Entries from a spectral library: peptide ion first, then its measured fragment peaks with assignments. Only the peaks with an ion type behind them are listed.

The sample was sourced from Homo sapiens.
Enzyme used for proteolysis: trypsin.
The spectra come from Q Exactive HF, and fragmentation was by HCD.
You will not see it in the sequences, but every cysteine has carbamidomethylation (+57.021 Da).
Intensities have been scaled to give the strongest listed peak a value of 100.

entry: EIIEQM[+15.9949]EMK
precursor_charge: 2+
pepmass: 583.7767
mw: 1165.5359
peaks:
  - [129.102, 55, "y(1)-18"]
  - [130.086, 22, "y(1)-17"]
  - [147.113, 38, "y(1)"]
  - [215.139, 100, "a(2)"]
  - [225.124, 10, "b(2)-18"]
  - [243.133, 27, "b(2)"]
  - [278.153, 10, "y(2)"]
  - [371.192, 7, "internal IEQ"]
  - [554.231, 10, "y(4)"]
  - [682.290, 15, "y(5)"]
  - [747.336, 20, "y(6)-64"]
  - [811.329, 31, "y(6)"]
  - [860.417, 28, "y(7)-64"]
  - [924.420, 15, "y(7)"]
Estimated confidence: highly likely